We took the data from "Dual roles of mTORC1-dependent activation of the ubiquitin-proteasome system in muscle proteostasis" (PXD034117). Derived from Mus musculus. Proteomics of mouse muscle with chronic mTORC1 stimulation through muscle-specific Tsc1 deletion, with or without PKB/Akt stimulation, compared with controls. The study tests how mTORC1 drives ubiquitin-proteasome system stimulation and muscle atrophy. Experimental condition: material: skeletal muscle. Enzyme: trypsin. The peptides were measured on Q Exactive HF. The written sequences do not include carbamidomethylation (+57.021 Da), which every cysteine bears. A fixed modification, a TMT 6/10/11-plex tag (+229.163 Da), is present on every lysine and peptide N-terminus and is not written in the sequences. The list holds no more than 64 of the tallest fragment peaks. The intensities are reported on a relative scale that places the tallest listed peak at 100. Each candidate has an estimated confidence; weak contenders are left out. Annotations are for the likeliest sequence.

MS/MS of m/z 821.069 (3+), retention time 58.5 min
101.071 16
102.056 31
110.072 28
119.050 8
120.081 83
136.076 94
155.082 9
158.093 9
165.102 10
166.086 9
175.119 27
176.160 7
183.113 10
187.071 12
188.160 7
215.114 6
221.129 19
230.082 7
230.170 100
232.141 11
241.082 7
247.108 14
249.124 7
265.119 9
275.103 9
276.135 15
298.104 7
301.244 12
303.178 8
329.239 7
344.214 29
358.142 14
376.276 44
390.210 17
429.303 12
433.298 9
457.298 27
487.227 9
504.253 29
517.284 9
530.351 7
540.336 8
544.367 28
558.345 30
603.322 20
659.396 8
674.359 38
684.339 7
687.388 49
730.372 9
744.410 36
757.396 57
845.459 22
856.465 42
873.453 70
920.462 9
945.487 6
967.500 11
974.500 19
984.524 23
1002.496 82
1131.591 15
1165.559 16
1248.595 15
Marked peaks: 175.12 = y1 +R; 232.14 = y2 +G; 303.18 = y3 +A; 390.21 = y4 +S; 504.25 = y5 +N; 603.32 = y6 +V; 674.36 = y7 +A; 920.46 = y9 +VM[+15.9949]; 344.21 = b1 +N; 457.30 = b2 +L; 558.35 = b3 +T; 687.39 = b4 +E; 744.41 = b5 +G; 873.45 = b6 +E; 1002.50 = b7 +E; 1165.56 = b8 +Y; 158.09 = y1-NH3; 215.11 = y2-NH3; 487.23 = y5-NH3; 757.40 = y8-CH4SO; 856.47 = y9-CH4SO; 984.52 = y10-CH4SO; 1131.59 = y11-CH4SO; 540.34 = b3-H2O; 1248.60 = b9-H2O; 429.30 = a2; 530.35 = a3; 659.40 = a4; 845.46 = a6; 974.50 = a7; 187.07 = int(EG); 221.13 = int(TF-CO); 247.11 = int(YT-H2O); 249.12 = int(TF); 265.12 = int(YT); 276.14 = int(FQ); 101.07 = immonium Q; 102.06 = immonium E; 120.08 = immonium F; 136.08 = immonium Y; 230.17 = cleaved tag
Top candidate: NLTEGEEYTFQVM[+15.9949]AVNSAGR
ID confidence: 99%
Molecular formula: C102[13C]4H166N27[15N]O37S
Calculated monoisotopic mass: 2460.1794 Da
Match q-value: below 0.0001
Protein match: Titin (Ttn, A2ASS6)
Measured neutral mass: 2460.185 Da
Stretches of unproven order: T9-Q11, V12-M13